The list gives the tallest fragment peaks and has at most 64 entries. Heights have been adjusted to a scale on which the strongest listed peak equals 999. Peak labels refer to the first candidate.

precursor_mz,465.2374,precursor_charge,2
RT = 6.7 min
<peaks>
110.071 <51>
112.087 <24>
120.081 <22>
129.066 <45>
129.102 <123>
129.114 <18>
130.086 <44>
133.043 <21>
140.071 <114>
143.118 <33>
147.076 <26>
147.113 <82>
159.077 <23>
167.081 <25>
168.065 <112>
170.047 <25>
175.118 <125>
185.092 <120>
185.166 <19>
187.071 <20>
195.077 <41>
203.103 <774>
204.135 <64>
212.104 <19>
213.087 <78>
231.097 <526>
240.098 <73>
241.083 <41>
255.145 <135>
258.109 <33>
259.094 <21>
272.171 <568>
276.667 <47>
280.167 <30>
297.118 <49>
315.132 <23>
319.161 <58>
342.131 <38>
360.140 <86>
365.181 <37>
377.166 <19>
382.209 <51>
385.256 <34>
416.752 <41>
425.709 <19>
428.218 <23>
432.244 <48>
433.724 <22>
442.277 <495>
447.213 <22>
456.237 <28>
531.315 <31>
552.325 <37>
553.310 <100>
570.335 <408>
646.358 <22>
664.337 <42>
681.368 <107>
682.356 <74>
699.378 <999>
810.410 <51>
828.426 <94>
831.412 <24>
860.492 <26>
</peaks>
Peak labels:
m/z 175.118: y1 +R
m/z 272.171: y2 +P
m/z 385.256: y3 +I
m/z 442.277: y4 +G
m/z 570.335: y5 +Q
m/z 699.378: y6 +E
m/z 828.426: y7 +E
m/z 231.097: b2 +TE
m/z 360.140: b3 +E
m/z 255.145: y2-NH3
m/z 553.310: y5-NH3
m/z 681.368: y6-H2O
m/z 682.356: y6-NH3
m/z 810.410: y7-H2O
m/z 213.087: b2-H2O
m/z 342.131: b3-H2O
m/z 203.103: a2
m/z 456.237: precursor-H2O++
m/z 240.098: int. EQ-H2O
m/z 241.083: int. EE-H2O
m/z 258.109: int. EQ
m/z 259.094: int. EE
m/z 297.118: int. EQG-H2O
m/z 315.132: int. EQG
m/z 112.087: immonium R-NH3
m/z 129.114: immonium R
What it could be: {"TEEQGIPR": "confident, 99%"}
Theoretical neutral mass: 928.4614 Da
Share of listed intensity explained: 75%
Bonds covered: 7 of 7
Protein: Apoptotic chromatin condensation inducer in the nucleus (ACIN1, Q9UKV3)
Taxon: Homo sapiens
Precursor neutral mass: 928.460 Da

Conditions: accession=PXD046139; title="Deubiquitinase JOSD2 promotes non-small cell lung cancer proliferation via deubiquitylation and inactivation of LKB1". Species: Homo sapiens. The study asks how the deubiquitinase JOSD2 promotes non-small cell lung cancer growth, and it identifies LKB1 as a substrate whose kinase activity JOSD2 suppresses. The sample: material: cell lysate affinity pull-down. Digest: trypsin. Tandem mass spectra were obtained on Q Exactive Plus by means of HCD fragmentation.